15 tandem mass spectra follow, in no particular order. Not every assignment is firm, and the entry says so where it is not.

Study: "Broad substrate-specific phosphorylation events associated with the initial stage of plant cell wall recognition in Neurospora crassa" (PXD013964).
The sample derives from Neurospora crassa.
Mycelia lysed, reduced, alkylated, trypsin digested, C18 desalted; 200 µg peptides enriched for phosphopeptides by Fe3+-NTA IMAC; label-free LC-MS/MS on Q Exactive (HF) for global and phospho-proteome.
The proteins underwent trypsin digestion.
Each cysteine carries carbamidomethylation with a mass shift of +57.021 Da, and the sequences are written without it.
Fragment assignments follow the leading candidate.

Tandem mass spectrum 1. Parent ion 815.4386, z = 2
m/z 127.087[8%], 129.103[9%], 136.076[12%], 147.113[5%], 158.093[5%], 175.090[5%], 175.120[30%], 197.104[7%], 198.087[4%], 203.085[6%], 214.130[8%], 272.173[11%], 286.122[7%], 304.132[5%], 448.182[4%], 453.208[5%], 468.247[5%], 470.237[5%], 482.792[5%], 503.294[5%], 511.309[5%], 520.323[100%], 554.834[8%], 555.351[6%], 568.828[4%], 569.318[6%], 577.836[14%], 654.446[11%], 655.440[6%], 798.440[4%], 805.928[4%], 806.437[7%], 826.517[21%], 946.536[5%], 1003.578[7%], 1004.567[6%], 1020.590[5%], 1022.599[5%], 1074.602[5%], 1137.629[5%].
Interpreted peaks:
175.120: y1 +R
503.294: y5
826.517: y8 +PIL
520.323: y10^2 +GR
577.836: y11^2 +N[Deamidated]
203.085: b2 +AM
304.132: b3 +T
158.093: y1-NH3
1137.629: y11-NH3
568.828: y11-H2O^2
569.318: y11-NH3^2
286.122: b3-H2O
175.090: a2
806.437: p-H2O^2
214.130: internal-GR
Best candidate: AMTATN[Deamidated]GRPILGGTLR
How sure: 0.40

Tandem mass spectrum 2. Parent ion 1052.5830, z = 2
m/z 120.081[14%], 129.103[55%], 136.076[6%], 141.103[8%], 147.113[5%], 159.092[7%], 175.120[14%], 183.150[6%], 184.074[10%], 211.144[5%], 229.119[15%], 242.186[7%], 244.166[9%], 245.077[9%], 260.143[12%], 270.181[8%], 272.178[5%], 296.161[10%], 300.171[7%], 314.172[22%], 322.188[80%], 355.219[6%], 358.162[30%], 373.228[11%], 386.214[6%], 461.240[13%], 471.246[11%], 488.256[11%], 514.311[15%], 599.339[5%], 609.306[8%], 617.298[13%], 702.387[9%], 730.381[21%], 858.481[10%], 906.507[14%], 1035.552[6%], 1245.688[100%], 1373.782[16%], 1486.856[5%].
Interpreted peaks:
175.120: y1 +R
322.188: y2 +F
609.306: y5 +TAD
906.507: y8 +ALL
1035.552: y9 +E
1245.688: y11 +PL
1373.782: y12 +K
1486.856: y13 +L
260.143: b2 +MK
373.228: b3 +L
488.256: b4 +D
617.298: b5 +E
730.381: b6 +L
858.481: b7 +K
599.339: b10^2 +PLE
355.219: b3-H2O
702.387: a6
183.150: internal-PL-CO
211.144: internal-PL
229.119: internal-LD
242.186: internal-KL
245.077: internal-DE
296.161: internal-LEA-H2O
314.172: internal-LEA
358.162: internal-LDE
471.246: internal-LDEL
120.081: imm F
Best candidate: MKLDELKPLEALLTADFR picked at isotope +1
How sure: 0.99

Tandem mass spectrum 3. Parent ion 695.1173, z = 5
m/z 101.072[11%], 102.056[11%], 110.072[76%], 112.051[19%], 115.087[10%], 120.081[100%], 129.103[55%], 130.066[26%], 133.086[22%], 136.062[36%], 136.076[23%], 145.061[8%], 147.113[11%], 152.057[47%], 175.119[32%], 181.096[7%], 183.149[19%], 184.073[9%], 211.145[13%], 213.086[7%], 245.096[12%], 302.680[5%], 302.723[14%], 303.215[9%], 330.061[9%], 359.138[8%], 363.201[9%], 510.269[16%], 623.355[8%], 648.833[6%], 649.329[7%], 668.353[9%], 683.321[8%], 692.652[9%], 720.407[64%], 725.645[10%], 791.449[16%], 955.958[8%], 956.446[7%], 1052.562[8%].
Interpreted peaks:
175.119: y1 +R
363.201: y3 +TS
510.269: y4 +F
623.355: y5 +L
720.407: y6 +P
791.449: y7 +A
1052.562: y9 +NF
648.833: y11^2 +PM[Oxidation]
145.061: b2 +SG
183.149: internal-PL-CO
211.145: internal-PL
245.096: internal-PM[Oxidation]
359.138: internal-PM[Oxidation]N
101.072: imm Q
110.072: imm H
120.081: imm F
649.329: y11^2 isotope
Best candidate: SGDQQHRPS[Phospho]SGSASSRPSFHPM[Oxidation]NFAPLFTSR picked at isotope +2
How sure: 0.15
Could also be: SGDQQHRPSS[Phospho]GSASSRPSFHPM[Oxidation]NFAPLFTSR picked at isotope +2 - 0.15; SGDQQHRPSSGS[Phospho]ASSRPSFHPM[Oxidation]NFAPLFTSR picked at isotope +2 - 0.15; SGDQQHRPSSGSASSRPS[Phospho]FHPM[Oxidation]NFAPLFTSR picked at isotope +2 - 0.10
The peaks do not settle the modification site.

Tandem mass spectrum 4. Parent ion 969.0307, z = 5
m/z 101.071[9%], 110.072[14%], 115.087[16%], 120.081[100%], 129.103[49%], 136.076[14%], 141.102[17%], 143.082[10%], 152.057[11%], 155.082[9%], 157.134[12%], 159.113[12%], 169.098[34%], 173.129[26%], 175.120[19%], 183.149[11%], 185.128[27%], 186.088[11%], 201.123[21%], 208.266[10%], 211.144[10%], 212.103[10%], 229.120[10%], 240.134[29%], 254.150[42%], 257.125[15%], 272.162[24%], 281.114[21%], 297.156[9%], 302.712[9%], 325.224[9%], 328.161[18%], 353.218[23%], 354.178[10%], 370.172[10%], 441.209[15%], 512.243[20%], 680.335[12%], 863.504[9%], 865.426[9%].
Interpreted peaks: none
Best candidate: unidentified

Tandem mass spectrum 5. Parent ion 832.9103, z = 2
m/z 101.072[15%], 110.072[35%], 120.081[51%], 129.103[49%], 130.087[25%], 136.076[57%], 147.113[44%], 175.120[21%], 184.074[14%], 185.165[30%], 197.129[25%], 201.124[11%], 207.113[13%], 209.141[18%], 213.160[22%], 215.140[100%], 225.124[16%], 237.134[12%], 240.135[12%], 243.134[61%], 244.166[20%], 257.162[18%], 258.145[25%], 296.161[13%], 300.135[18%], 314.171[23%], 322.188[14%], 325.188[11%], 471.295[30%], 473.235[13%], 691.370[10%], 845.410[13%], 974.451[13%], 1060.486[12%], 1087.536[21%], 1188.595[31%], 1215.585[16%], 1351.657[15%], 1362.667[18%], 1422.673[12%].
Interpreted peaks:
147.113: y1 +K
974.451: y8
1087.536: y9 +L
1188.595: y10 +T
1351.657: y11 +Y
1422.673: y12 +A
243.134: b2 +EL
314.171: b3 +A
691.370: b6 +YTL
129.103: y1-H2O
130.087: y1-NH3
257.162: y2-H2O
258.145: y2-NH3
225.124: b2-H2O
296.161: b3-H2O
215.140: a2
201.124: internal-SL
101.072: imm Q
120.081: imm F
136.076: imm Y
Best candidate: ELAYTLENSSLFQK + a sodium ion in place of a proton (+21.982 Da) (site open)
How sure: 0.40

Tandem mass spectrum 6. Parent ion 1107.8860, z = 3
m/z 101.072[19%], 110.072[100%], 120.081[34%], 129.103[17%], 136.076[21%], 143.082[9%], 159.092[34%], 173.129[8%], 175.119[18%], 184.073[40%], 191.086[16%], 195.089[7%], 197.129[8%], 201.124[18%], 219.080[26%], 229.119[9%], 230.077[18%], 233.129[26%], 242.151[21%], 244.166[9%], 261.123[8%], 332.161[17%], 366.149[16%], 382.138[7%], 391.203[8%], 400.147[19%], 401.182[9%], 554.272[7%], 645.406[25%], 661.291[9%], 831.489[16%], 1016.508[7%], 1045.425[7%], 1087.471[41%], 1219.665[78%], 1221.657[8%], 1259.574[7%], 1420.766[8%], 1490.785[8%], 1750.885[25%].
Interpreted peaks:
175.119: y1 +R
645.406: y5
831.489: y6 +W
1219.665: y9 +PYQ
219.080: b2 +SM
366.149: b3 +F
1045.425: b8
1259.574: b10 +LT
191.086: a2
173.129: internal-SL-CO
201.124: internal-SL
233.129: internal-PY-CO
242.151: internal-QL
261.123: internal-PY
332.161: internal-PYA
101.072: imm Q
110.072: imm H
120.081: imm F
136.076: imm Y
159.092: imm W
Best candidate: SMFWHNNQLTSSHPYASLPYQWPFLLR picked at isotope +1
How sure: 0.90

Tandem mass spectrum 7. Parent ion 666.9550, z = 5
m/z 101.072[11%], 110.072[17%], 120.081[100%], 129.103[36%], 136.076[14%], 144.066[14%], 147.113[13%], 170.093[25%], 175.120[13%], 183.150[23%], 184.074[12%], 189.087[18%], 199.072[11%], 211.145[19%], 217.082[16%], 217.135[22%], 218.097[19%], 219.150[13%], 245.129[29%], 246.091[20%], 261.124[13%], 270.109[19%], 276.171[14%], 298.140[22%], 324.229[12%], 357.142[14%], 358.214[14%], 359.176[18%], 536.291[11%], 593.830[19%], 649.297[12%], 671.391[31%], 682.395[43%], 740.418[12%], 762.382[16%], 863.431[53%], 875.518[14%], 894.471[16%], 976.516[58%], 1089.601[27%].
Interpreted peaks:
147.113: y1 +K
682.395: y5
875.518: y15^2
740.418: y20^3
246.091: b2 +NM
359.176: b3 +I
129.103: y1-H2O
218.097: a2
270.109: internal-PGD
324.229: internal-LIP
357.142: internal-SPGD
536.291: internal-PYFK
101.072: imm Q
110.072: imm H
120.081: imm F
136.076: imm Y
Best candidate: NMIYGAGAFVSPGDSLAIIAHHAQLIPYFKK picked at isotope +1
How sure: 0.60

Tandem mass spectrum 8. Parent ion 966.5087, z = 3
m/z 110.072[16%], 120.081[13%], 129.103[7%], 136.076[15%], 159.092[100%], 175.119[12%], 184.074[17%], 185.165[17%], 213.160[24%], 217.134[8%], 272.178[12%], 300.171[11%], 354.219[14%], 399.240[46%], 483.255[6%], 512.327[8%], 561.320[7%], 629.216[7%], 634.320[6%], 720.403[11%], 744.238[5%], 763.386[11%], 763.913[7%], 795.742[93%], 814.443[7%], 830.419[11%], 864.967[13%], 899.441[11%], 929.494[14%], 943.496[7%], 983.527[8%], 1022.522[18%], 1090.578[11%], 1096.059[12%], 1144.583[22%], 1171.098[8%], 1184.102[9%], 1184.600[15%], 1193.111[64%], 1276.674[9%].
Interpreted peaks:
175.119: y1 +R
634.320: y6
720.403: y14^2
763.913: y15^2 +S
814.443: y16^2 +T
864.967: y17^2 +T
929.494: y18^2 +E
1022.522: y20^2 +GE
1096.059: y21^2 +F
1144.583: y22^2 +P
1193.111: y23^2 +P
213.160: b2 +VL
399.240: b3 +W
512.327: b4 +L
983.527: y9-NH3
1184.102: y23-H2O^2
1184.600: y23-NH3^2
185.165: a2
272.178: internal-LW-CO
300.171: internal-LW
120.081: imm F
159.092: imm W
Best candidate: VLWLPPFGEETTSPVAATPIRPSTSSR picked at isotope +1
How sure: 0.99

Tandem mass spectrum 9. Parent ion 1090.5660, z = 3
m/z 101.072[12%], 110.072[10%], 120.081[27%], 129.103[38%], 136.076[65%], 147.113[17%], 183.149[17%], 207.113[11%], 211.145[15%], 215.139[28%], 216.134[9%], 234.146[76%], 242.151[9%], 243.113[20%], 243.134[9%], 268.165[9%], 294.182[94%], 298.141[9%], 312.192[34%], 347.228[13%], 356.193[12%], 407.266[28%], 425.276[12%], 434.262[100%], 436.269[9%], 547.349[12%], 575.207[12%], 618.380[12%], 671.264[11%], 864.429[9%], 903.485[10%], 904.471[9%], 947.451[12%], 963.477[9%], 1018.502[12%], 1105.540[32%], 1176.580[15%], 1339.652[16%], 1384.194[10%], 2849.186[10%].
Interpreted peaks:
147.113: y1 +K
234.146: y2 +S
347.228: y3 +L
434.262: y4 +S
547.349: y5 +I
618.380: y6 +A
903.485: y9 +NGN
1018.502: y10 +D
1105.540: y11 +S
1176.580: y12 +A
1339.652: y13 +Y
947.451: b8
129.103: y1-H2O
216.134: y2-H2O
575.207: b5-NH3
183.149: internal-PL-CO
211.145: internal-PL
215.139: internal-LT
242.151: internal-QL
243.134: internal-LE
294.182: internal-PLT-H2O
312.192: internal-PLT
356.193: internal-NQL
425.276: internal-PLTI
101.072: imm Q
120.081: imm F
136.076: imm Y
Best candidate: DAYNQLLEGLFGAPLTILYASDNGNAISLSK picked at isotope +1
How sure: 0.90

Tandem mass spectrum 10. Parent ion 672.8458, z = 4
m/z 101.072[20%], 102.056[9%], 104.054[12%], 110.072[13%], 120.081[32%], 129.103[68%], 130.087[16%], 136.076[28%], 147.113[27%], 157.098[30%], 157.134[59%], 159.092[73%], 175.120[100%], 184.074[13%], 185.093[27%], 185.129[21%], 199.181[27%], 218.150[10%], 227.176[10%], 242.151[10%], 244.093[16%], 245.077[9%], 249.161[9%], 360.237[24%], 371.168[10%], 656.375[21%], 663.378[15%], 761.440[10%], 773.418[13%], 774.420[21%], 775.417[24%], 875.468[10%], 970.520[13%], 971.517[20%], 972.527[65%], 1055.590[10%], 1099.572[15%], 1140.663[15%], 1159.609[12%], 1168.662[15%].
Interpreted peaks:
147.113: y1 +K
218.150: y2 +A
185.129: b2 +AL
242.151: b3 +G
129.103: y1-H2O
130.087: y1-NH3
157.134: a2
102.056: imm E
Best candidate: ALGVDEEVEKAEETAGETAKVEALAK picked at isotope +1
How sure: 0.60

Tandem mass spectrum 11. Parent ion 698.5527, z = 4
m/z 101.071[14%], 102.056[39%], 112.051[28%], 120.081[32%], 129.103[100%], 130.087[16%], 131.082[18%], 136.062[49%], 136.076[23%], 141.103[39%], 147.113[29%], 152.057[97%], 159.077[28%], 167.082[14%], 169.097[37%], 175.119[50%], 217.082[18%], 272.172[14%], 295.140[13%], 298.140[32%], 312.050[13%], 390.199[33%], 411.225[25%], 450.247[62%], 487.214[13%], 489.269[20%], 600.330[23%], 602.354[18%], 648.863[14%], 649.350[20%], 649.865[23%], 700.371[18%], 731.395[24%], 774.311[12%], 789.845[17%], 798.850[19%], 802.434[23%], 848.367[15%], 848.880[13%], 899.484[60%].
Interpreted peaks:
147.113: y1 +K
390.199: y3 +NE
489.269: y4 +V
602.354: y5 +L
731.395: y6 +E
802.434: y7 +A
899.484: y8 +P
450.247: y8^2
487.214: b5
129.103: y1-H2O
130.087: y1-NH3
298.140: b3-NH3
159.077: a2
411.225: internal-PAEL
102.056: imm E
Best candidate: GEKGDSS[Phospho]AGSRPDS[Phospho]ATEVPAELVNEK picked at isotope +1
How sure: 0.10
Could also be: GEKGDS[Phospho]SAGSRPDS[Phospho]ATEVPAELVNEK picked at isotope +1 - 0.10; GEKGDSS[Phospho]AGSRPDSAT[Phospho]EVPAELVNEK picked at isotope +1 - 0.10; GEKGDS[Phospho]SAGSRPDSAT[Phospho]EVPAELVNEK picked at isotope +1 - 0.10
The peaks do not settle the modification site.

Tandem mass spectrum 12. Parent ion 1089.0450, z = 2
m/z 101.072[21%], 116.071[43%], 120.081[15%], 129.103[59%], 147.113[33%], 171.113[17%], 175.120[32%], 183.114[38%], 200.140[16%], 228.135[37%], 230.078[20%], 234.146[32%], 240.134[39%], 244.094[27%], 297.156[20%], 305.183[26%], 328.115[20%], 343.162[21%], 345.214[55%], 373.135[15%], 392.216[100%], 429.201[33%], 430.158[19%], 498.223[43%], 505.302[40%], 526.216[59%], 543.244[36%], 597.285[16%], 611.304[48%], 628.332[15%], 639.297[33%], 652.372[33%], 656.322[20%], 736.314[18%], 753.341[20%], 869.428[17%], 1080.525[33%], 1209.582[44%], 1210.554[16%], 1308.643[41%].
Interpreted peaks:
147.113: y1 +K
234.146: y2 +S
305.183: y3 +A
392.216: y4 +S
505.302: y5 +I
652.372: y6 +F
1080.525: y10
1209.582: y11 +E
1308.643: y12 +V
171.113: b2 +LG
429.201: b4 +E[Methyl]D
543.244: b5 +N
656.322: b6 +I
869.428: b8 +NV
129.103: y1-H2O
526.216: b5-NH3
639.297: b6-NH3
753.341: b7-NH3
628.332: a6
200.140: internal-NI-CO
228.135: internal-NI
230.078: internal-DN
244.094: internal-NE
343.162: internal-DNI
373.135: internal-E[Methyl]DN
430.158: internal-GE[Methyl]DN
101.072: imm Q
120.081: imm F
Best candidate: LGE[Methyl]DNINVVEGNEQFISASK
How sure: 0.65
Could also be: LGED[Methyl]NINVVEGNEQFISASK - 0.20
The peaks do not settle the modification site.

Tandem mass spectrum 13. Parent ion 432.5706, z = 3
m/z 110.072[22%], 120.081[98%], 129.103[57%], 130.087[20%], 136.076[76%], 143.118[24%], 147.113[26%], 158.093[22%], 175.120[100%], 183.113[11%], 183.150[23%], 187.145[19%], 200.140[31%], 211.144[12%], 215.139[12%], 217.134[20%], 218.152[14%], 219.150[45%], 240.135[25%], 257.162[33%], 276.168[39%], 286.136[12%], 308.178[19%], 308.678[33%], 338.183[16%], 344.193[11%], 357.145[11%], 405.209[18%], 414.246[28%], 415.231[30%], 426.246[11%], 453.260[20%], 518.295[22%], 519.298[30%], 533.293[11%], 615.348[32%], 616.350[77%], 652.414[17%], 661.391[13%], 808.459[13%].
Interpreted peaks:
147.113: y1 +K
218.152: y2 +A
533.293: y5 +DTV
661.391: y6 +K
808.459: y7 +F
453.260: y8^2 +P
129.103: y1-H2O
130.087: y1-NH3
200.140: a2
120.081: imm F
136.076: imm Y
Best candidate: NLYPFKDTVAK
How sure: 0.98

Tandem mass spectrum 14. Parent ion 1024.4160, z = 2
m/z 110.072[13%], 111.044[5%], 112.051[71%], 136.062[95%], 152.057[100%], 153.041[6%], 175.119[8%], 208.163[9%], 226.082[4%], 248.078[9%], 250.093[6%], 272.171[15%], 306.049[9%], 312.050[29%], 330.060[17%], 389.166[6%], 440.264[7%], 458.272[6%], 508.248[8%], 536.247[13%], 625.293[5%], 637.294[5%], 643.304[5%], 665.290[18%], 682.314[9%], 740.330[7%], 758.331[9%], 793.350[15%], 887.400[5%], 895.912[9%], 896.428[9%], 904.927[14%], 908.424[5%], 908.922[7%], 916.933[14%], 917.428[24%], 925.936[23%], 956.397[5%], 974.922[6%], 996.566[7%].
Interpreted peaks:
175.119: y1 +R
272.171: y2 +P
643.304: b5
758.331: b6 +D
440.264: y4-H3PO4
625.293: b5-H2O
740.330: b6-H2O
956.397: b8-H3PO4
974.922: p-H3PO4^2
Best candidate: ELERDDES[Phospho]PSRDVS[Phospho]PR picked at isotope +1
How sure: 0.40
Could also be: ELERDDES[Phospho]PS[Phospho]RDVSPR picked at isotope +1 - 0.35; ELERDDESPS[Phospho]RDVS[Phospho]PR picked at isotope +1 - 0.15
The peaks do not settle the modification site.

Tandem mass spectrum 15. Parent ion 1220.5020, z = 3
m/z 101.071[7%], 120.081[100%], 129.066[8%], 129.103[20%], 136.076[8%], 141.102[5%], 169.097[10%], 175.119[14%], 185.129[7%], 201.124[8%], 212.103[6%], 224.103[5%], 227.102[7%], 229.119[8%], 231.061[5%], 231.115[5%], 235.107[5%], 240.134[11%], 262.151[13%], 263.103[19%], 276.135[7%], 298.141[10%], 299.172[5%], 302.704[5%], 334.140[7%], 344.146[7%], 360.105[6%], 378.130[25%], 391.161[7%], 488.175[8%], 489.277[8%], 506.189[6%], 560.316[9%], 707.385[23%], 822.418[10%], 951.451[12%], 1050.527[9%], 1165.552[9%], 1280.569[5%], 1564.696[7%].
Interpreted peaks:
175.119: y1 +R
262.151: y2 +S
489.277: y4 +NI
560.316: y5 +A
707.385: y6 +F
822.418: y7 +D
951.451: y8 +E
1050.527: y9 +V
1165.552: y10 +D
1280.569: y11 +D
129.066: b2 +GA
276.135: b3 +F
391.161: b4 +D
506.189: b5 +D
1564.696: y15-H3PO4
488.175: b5-H2O
101.071: a2
201.124: internal-IS
229.119: internal-DL
231.061: internal-DD
235.107: internal-FD-CO
263.103: internal-FD
299.172: internal-ANI
334.140: internal-AFD
344.146: internal-DDL
360.105: internal-DDE
378.130: internal-FDD
120.081: imm F
Best candidate: GAFDDLDDEFADLEDAKEGS[Phospho]SADDVEDFANISR picked at isotope +1
How sure: 0.50
Could also be: GAFDDLDDEFADLEDAKEGSS[Phospho]ADDVEDFANISR picked at isotope +1 - 0.40
The peaks do not settle the modification site.